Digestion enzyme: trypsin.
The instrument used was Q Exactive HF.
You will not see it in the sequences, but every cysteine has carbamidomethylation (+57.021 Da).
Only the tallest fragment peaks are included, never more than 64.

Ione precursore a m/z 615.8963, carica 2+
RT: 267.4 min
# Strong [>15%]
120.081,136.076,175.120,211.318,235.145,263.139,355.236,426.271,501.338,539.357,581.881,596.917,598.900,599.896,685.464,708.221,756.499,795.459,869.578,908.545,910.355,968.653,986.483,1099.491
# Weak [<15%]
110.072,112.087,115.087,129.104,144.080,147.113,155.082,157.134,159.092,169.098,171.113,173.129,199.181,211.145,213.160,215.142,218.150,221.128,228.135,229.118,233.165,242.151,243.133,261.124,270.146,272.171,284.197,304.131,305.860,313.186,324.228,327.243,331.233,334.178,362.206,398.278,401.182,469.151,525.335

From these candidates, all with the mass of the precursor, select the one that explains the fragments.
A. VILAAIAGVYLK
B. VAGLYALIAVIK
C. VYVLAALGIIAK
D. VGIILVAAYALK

Candidate C. A count of matched b and y ions gives 2 for A, 3 for B, 10 for C and 2 for D.

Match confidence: secure, 99%
Fragment annotation: 129.104 is y1-H2O+ | 136.076 is imm. Y | 147.113 is y1+ | 218.150 is y2+ | 235.145 is a2+ | 242.151 is internal ALG | 263.139 is b2+ | 284.197 is internal VLA | 313.186 is internal AALG | 331.233 is y3+ | 355.236 is internal VLAA | 362.206 is b3+ | 501.338 is y5+ | 685.464 is y7+ | 756.499 is y8+ | 869.578 is y9+ | 968.653 is y10+